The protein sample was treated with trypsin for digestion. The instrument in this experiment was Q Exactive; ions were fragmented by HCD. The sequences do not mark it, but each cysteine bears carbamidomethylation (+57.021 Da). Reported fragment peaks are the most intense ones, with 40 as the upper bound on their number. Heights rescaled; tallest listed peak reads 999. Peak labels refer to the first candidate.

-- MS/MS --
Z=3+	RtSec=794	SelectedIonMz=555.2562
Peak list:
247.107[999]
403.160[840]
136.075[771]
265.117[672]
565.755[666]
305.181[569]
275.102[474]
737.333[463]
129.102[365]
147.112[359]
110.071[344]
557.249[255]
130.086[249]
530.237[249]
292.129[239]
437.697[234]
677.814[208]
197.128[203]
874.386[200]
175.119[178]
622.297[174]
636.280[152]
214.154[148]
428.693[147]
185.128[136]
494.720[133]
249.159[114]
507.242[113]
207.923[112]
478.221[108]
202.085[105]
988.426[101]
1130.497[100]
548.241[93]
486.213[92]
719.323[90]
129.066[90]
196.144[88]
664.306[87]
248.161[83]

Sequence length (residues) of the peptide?
15 residues.

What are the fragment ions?
y1 (147.11) | y2 (248.16) | y3 (305.18) | y5 (507.24) | y6 (636.28) | y7 (737.33) | y8 (874.39) | y8++ (437.70) | y9 (988.43) | y9++ (494.72) | y10++ (530.24) | y11 (1130.50) | y11++ (565.76) | y12++ (622.30) | y1-H2O (129.10) | y1-NH3 (130.09) | y7-H2O (719.32) | y8-H2O++ (428.69) | y11-NH3++ (557.25) | y13-NH3++ (677.81) | b2-H2O (275.10) | b3-H2O (403.16) | a2 (265.12) | int IA (185.13) | int YQ (292.13) | Imm-H (110.07) | Imm-Y (136.08)

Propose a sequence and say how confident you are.
* EYQIAANHTESDGTK (99%)

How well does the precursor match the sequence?
m/z calculated: 555.2568. Resulting error: -1.1 ppm.

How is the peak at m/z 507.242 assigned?
The peak at m/z 507.242 comes from y5, that is, the last 5 residues (SDGTK), charge 1+.

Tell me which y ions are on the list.
y1, y2, y3, y5, y6, y7, y8, y9, y10, y11 and y12.

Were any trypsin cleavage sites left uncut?
None.